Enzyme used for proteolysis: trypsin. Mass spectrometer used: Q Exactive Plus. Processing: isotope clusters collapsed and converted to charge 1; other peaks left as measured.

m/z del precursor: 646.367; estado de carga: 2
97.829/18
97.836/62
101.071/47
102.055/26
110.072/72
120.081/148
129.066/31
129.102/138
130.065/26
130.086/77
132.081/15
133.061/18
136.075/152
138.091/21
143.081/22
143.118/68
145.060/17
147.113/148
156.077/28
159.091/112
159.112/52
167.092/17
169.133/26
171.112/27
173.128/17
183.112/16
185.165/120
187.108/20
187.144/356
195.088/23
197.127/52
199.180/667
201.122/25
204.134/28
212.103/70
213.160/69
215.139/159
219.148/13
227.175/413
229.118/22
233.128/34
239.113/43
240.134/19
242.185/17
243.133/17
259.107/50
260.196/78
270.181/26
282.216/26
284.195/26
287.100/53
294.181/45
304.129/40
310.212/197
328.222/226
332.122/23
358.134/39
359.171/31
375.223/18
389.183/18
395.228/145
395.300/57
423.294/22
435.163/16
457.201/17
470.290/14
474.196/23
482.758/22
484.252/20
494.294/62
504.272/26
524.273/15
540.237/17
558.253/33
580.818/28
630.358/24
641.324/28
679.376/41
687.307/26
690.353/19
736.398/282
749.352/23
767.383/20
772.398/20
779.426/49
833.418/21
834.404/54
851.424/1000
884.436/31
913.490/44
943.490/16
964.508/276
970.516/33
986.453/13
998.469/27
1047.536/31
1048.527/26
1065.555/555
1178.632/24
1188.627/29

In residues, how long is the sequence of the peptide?
Residue count: 12.

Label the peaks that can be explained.
y1 (147.113) | y2 (294.181) | y3 (395.228) | y4 (494.294) | y6 (679.376) | y7 (736.398) | y8 (851.424) | y9 (964.508) | y9++ (482.758) | y10 (1065.555) | y11 (1178.632) | b2 (227.175) | b3 (328.222) | y1-H2O (129.102) | y1-NH3 (130.086) | y8-H2O (833.418) | y8-NH3 (834.404) | y10-H2O (1047.536) | y10-NH3 (1048.527) | y10-H2O++ (524.273) | y11-H2O++ (580.818) | b3-H2O (310.212) | b4-H2O (423.294) | a2 (199.180) | int(VT-CO) (173.128) | int(VT-H2O) (183.112) | int(LT-CO) (187.144) | int(LT-H2O) (197.127) | int(VT) (201.122) | int(LT) (215.139) | int(LD) (229.118) | int(DGGQ) (358.134) | imm. Q (101.071) | imm. F (120.081)

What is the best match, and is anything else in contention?
LLTLDGGQVTFK, probability 0.99

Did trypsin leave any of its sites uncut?
No missed cleavages.